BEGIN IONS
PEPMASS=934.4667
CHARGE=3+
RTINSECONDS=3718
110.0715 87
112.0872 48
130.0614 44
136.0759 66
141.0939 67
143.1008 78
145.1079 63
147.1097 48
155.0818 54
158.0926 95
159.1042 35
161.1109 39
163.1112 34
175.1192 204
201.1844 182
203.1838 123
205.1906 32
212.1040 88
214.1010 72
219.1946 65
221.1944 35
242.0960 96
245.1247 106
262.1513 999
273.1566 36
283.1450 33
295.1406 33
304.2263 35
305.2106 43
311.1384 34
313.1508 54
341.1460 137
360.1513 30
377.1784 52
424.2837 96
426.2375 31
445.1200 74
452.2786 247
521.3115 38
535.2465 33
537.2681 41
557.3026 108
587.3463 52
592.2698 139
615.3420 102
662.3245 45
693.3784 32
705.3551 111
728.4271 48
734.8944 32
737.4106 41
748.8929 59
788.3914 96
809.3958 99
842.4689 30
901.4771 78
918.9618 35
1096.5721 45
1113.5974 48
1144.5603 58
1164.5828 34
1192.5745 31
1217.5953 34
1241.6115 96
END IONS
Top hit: [iTRAQ8plex]-FYLNRDPTGQP[Oxidation]GGELMLGGTDSR
P(correct): 70%
Next best: [iTRAQ8plex]-FYLNRDPTGQPGGELM[Oxidation]LGGTDSR, 25%
Annotation for the leading candidate: {"R-NH3 immonium": 112.09, "Y immonium": 136.08, "y1-NH3": 158.09, "y1": 175.12, "y2-NH3": 245.12, "y2": 262.15, "whole tag": 305.21, "y3-NH3": 360.15, "y3": 377.18, "a1": 424.28, "b1": 452.28, "y5": 535.25, "b6++": 557.30, "a2": 587.35, "y6": 592.27, "b2": 615.34, "y7": 705.36, "b3": 728.43, "b10++": 748.89, "b4": 842.47, "b6-NH3": 1096.57, "b6": 1113.60, "y12": 1192.57}

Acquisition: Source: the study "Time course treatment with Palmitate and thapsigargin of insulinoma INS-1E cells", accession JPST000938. Sample organism: Rattus rattus. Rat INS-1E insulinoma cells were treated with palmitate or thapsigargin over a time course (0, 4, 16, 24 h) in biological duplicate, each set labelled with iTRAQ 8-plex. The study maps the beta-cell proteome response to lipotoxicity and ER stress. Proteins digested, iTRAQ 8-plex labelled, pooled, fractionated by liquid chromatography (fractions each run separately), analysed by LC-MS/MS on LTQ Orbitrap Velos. Sample conditions: material: INS-1E insulinoma cells; strain: INS-1E. Cleavage enzyme: trypsin. Spectra from LTQ Orbitrap Velos, fragmentation method HCD.